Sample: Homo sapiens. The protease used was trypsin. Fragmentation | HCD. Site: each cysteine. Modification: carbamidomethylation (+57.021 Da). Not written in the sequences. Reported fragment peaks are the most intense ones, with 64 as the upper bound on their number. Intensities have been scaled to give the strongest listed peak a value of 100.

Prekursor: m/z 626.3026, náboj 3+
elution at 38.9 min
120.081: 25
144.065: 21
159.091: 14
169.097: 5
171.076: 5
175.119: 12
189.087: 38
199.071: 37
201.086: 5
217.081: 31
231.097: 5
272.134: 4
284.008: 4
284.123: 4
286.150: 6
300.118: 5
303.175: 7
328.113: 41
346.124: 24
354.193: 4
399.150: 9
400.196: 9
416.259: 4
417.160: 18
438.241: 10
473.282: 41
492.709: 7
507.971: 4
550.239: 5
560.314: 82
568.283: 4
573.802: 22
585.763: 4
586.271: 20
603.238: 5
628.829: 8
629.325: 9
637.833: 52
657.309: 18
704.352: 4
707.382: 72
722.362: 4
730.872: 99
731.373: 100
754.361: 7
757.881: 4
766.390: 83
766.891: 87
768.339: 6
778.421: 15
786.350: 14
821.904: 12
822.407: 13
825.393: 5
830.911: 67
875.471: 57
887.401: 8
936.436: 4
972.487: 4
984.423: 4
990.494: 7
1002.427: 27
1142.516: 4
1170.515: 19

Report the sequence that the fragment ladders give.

The precursor's neutral mass is 1875.886 Da, given m/z 626.3026 and charge 3+.

y series read C-terminus first; origin at water plus a proton (19.018):
y1 175.119: +156.101 = R
y2 303.175: +128.056 = Q
y3 416.259: +113.084 = L/I
y4 473.282: +57.023 = G
y5 560.314: +87.032 = S
y6 707.382: +147.068 = F
y7 778.421: +71.039 = A
y8 875.471: +97.050 = P
y9 990.494: +115.023 = D
End of the y ladder to MH+: 886.40 = a gap, left open

The b ions, taken from the N-terminus, build up from a proton (1.007):
b2 217.081: +216.074 = tentatively D + T, or E + S, order unknown
b3 346.124: +129.043 = E
b4 417.160: +71.036 = A
b5 603.238: +186.078 = W
b7 887.401: +284.163 = tentatively Q + R, order unknown
b8 1002.427: +115.026 = D
b10 1170.515: +168.088 = tentatively A + P, order unknown

Reading, N- to C-terminus: [216.074 Da]EAW[284.163 Da]DPAFSGLQR (unresolved stretches are given as masses). I and L are not distinguished.

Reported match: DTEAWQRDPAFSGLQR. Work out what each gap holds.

216.074 Da is DT, whose residues add up to 216.075.
284.163 Da is QR, whose residues add up to 284.160.
The peptide's calculated mass is 1875.886 Da.

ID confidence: very strong
Labelled peaks:
mz,ion
175.119,y1
303.175,y2
416.259,y3
473.282,y4
560.314,y5
707.382,y6
354.193,y6++
778.421,y7
875.471,y8
438.241,y8++
990.494,y9
573.802,y10++
637.833,y11++
730.872,y12++
766.390,y13++
830.911,y14++
217.081,b2
346.124,b3
417.160,b4
603.238,b5
887.401,b7
1002.427,b8
550.239,b9++
1170.515,b10
585.763,b10++
286.150,y2-NH3
972.487,y9-H2O
628.829,y11-H2O++
629.325,y11-NH3++
722.362,y12-NH3++
757.881,y13-NH3++
821.904,y14-H2O++
199.071,b2-H2O
328.113,b3-H2O
399.150,b4-H2O
984.423,b8-H2O
492.709,b8-H2O++
189.087,a2
1142.516,a10
169.097,int PA
201.086,int EA
231.097,int TE
272.134,int RD
284.123,int DPA
400.196,int QRD
586.271,int WQRD
120.081,imm. F
159.091,imm. W
731.373,y12++ isotope
766.891,y13++ isotope
822.407,y14-H2O++ isotope